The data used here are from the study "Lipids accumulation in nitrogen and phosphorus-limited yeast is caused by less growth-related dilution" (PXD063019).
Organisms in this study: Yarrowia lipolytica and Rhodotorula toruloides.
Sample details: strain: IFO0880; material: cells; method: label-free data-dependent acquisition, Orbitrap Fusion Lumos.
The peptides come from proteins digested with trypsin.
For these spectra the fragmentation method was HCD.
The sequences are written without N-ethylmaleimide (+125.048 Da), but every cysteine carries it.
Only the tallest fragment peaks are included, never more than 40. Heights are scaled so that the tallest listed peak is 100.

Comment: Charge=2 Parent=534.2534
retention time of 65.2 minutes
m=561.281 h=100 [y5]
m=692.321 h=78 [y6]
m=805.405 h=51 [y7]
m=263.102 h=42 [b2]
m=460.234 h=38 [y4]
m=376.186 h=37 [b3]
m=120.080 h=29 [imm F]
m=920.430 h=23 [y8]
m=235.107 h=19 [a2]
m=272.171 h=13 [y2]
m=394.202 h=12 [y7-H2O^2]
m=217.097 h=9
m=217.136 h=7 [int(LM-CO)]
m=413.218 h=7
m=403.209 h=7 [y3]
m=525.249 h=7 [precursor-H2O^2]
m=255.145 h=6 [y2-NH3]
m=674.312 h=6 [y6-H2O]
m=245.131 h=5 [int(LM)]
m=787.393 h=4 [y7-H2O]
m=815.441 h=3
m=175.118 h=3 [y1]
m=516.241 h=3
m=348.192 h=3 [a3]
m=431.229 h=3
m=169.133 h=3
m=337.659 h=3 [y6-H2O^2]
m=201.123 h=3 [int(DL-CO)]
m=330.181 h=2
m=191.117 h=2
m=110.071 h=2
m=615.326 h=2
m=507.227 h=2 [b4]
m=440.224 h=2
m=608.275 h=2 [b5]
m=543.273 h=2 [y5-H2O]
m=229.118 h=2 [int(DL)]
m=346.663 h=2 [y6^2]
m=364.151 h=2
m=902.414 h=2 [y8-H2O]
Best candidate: FDLMTGMPR (confident)
Molecular formula: C46H74N12O13S2 | Error: -1.6 ppm | Observed mass: 1066.492 Da | Order taken from the database: none